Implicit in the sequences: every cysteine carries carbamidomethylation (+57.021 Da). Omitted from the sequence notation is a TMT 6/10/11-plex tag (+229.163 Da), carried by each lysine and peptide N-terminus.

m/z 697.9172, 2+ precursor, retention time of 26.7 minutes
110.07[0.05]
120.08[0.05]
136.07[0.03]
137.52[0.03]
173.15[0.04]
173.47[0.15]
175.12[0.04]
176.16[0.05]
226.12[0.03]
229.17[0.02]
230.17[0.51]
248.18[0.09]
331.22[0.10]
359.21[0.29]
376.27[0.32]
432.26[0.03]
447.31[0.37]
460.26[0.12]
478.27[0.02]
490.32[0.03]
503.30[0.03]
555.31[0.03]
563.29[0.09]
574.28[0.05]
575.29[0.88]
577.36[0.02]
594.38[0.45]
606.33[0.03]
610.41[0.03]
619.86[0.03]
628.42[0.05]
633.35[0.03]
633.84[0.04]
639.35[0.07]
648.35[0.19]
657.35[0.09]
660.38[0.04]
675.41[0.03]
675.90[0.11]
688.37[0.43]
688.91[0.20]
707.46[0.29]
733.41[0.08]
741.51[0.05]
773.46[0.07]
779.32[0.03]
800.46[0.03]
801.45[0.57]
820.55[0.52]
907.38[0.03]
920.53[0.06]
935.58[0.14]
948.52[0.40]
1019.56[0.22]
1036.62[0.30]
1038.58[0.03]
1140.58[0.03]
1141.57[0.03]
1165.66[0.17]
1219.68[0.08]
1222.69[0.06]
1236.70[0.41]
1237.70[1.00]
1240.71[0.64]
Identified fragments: 376.27 is y1; 447.31 is y2; 594.38 is y3; 707.46 is y4; 820.55 is y5; 935.58 is y6; 1036.62 is y7; 359.21 is b1; 460.26 is b2; 575.29 is b3; 688.37 is b4; 801.45 is b5; 948.52 is b6; 1019.56 is b7; 577.36 is y3-NH3; 331.22 is a1; 432.26 is a2; 660.38 is a4; 773.46 is a5; 920.53 is a6; 688.91 is p-H2O++; 120.08 is imm(F); 230.17 is whole tag
Interpretation: ETDLLFAK
Estimated confidence: firm, 99%
Also possible: n/a
Modified residues: only the fixed ones
Theoretical neutral mass: 1393.8223 Da
Precursor error: -1.7 ppm
Share of listed intensity explained: 61%
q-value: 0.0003
Protein: Phosphatase-like protein (CTHT_0037080, G0S7P6)
Measured neutral mass: 1393.820 Da
Residues the ladder does not order: none

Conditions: Origin (species): Thermochaetoides thermophila. Proteolysis: trypsin. MS/MS on Q Exactive Plus, fragmentation by HCD.